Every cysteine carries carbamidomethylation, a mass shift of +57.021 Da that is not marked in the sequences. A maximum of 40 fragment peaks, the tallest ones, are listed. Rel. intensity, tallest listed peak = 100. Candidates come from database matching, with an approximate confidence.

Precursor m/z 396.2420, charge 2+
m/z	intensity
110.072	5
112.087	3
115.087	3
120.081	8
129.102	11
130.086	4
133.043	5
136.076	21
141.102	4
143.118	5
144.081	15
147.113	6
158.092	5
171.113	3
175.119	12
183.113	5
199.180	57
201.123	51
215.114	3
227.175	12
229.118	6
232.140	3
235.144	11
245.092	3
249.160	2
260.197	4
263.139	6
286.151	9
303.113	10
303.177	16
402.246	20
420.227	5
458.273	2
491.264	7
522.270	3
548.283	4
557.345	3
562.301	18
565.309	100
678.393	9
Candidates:
1. LIYVAGR [0.99]
Molecular formula: C37H62N10O9
Precursor mass error: -0.9 ppm
Share of listed intensity explained: 63%
Backbone bonds with an ion: 6 of 6
From protein: b(0,+)-type amino acid transporter 1 (Slc7a9, Q9QXA6)
Residues the ladder does not order: none
Fragment matches: imm(R-NH3) (112.087), imm(Y) (136.076), int(VA-CO) (143.118), y1-NH3 (158.092), int(VA) (171.113), y1 (175.119), a2 (199.180), y2-NH3 (215.114), b2 (227.175), y2 (232.140), int(YV-CO) (235.144), int(YV) (263.139), y3-NH3 (286.151), y3 (303.177), y4 (402.246), y5-NH3 (548.283), y5 (565.309), y6 (678.393)

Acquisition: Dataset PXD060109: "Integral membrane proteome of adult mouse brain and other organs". The sample is from Mus musculus. Experimental condition: genotype: wild type; material: kidney; extract: integral membrane fraction (carbonate-extracted); time: adult. Digestion enzyme: trypsin.